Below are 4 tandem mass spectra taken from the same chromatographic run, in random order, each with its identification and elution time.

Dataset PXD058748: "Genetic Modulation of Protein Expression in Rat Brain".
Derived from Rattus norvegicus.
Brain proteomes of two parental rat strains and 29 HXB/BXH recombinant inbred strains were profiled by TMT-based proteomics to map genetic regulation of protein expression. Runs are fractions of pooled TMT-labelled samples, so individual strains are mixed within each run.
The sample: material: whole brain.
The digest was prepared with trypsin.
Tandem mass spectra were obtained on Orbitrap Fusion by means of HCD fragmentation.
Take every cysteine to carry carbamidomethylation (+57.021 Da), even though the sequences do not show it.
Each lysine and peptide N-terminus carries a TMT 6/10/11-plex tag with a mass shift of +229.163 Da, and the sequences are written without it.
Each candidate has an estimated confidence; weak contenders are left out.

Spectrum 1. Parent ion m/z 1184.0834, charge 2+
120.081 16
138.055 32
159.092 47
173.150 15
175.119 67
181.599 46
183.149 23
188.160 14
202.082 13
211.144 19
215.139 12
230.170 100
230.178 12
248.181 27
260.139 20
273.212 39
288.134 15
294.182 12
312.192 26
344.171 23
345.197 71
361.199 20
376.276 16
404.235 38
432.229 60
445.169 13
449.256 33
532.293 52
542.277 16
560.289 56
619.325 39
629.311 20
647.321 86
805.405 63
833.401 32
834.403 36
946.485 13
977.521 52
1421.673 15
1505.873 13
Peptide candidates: {"DSQSWIGGSNEPLTGFTWR": "99%"}
Peak annotations:
m/z 175.119: y1 +R
m/z 361.199: y2 +W
m/z 977.521: y8
m/z 1421.673: y13
m/z 345.197: b1 +D
m/z 432.229: b2 +S
m/z 560.289: b3 +Q
m/z 647.321: b4 +S
m/z 833.401: b5 +W
m/z 946.485: b6 +I
m/z 344.171: y2-NH3
m/z 542.277: b3-H2O
m/z 629.311: b4-H2O
m/z 404.235: a2
m/z 532.293: a3
m/z 619.325: a4
m/z 805.405: a5
m/z 183.149: internal PL-CO
m/z 202.082: internal SN
m/z 211.144: internal PL
m/z 215.139: internal LT
m/z 260.139: internal TW-CO
m/z 288.134: internal TW
m/z 294.182: internal PLT-H2O
m/z 312.192: internal PLT
m/z 120.081: imm. F
m/z 159.092: imm. W
m/z 230.170: intact tag
RT (min): 53.2

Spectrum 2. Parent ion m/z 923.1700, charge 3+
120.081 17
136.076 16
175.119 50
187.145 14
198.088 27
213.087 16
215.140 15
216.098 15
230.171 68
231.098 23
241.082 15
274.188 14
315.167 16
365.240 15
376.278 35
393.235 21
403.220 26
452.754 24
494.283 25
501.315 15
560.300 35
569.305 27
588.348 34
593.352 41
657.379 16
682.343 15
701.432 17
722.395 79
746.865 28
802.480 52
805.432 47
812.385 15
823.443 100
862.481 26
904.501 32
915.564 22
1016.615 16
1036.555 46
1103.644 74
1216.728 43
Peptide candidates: {"YTVETVNTEEGVISTLTISNIVR": "99%"}
Peak annotations:
m/z 175.119: y1 +R
m/z 274.188: y2 +V
m/z 501.315: y4 +NI
m/z 588.348: y5 +S
m/z 701.432: y6 +I
m/z 802.480: y7 +T
m/z 915.564: y8 +L
m/z 1016.615: y9 +T
m/z 1103.644: y10 +S
m/z 1216.728: y11 +I
m/z 393.235: b1 +Y
m/z 494.283: b2 +T
m/z 593.352: b3 +V
m/z 722.395: b4 +E
m/z 823.443: b5 +T
m/z 1036.555: b7 +VN
m/z 805.432: b5-H2O
m/z 904.501: b6-H2O
m/z 365.240: a1
m/z 187.145: internal TL-CO
m/z 198.088: internal NT-H2O
m/z 213.087: internal ET-H2O
m/z 215.140: internal TL
m/z 216.098: internal NT
m/z 231.098: internal ET
m/z 315.167: internal TVN
m/z 403.220: internal STLT
m/z 136.076: imm. Y
m/z 230.171: intact tag
RT (min): 61.3

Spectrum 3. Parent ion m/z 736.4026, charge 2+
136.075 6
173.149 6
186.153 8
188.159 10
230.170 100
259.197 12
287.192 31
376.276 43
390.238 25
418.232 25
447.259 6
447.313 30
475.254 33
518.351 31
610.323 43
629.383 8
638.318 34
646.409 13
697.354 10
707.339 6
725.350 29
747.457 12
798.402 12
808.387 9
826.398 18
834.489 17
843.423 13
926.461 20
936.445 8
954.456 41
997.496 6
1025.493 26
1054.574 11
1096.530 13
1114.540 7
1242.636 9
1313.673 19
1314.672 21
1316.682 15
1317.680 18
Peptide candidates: {"GMGYSTQAAK": "99%"}
Peak annotations:
m/z 376.276: y1 +K
m/z 447.313: y2 +A
m/z 518.351: y3 +A
m/z 646.409: y4 +Q
m/z 747.457: y5 +T
m/z 834.489: y6 +S
m/z 1054.574: y8 +GY
m/z 287.192: b1 +G
m/z 418.232: b2 +M
m/z 475.254: b3 +G
m/z 638.318: b4 +Y
m/z 725.350: b5 +S
m/z 826.398: b6 +T
m/z 954.456: b7 +Q
m/z 1025.493: b8 +A
m/z 1096.530: b9 +A
m/z 629.383: y4-NH3
m/z 707.339: b5-H2O
m/z 808.387: b6-H2O
m/z 936.445: b7-H2O
m/z 259.197: a1
m/z 390.238: a2
m/z 447.259: a3
m/z 610.323: a4
m/z 697.354: a5
m/z 798.402: a6
m/z 926.461: a7
m/z 997.496: a8
m/z 136.075: imm. Y
m/z 230.170: intact tag
RT (min): 19.4

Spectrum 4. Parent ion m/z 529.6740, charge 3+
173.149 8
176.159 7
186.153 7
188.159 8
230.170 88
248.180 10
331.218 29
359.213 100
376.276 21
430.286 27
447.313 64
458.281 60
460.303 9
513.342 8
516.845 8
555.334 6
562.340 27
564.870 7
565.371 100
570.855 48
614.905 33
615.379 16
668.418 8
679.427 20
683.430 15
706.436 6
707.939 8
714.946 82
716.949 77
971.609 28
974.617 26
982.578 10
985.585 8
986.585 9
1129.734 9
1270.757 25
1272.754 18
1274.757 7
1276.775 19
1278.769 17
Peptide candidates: {"EVPLKDAK": "99%"}
Peak annotations:
m/z 376.276: y1 +K
m/z 447.313: y2 +A
m/z 562.340: y3 +D
m/z 460.303: y4(2+) +K
m/z 516.845: y5(2+) +L
m/z 1129.734: y6 +P
m/z 565.371: y6(2+)
m/z 614.905: y7(2+) +V
m/z 359.213: b1 +E
m/z 458.281: b2 +V
m/z 555.334: b3 +P
m/z 668.418: b4 +L
m/z 513.342: b5(2+) +K
m/z 570.855: b6(2+) +D
m/z 331.218: a1
m/z 430.286: a2
m/z 683.430: internal PLKD
m/z 230.170: intact tag
RT (min): 23.0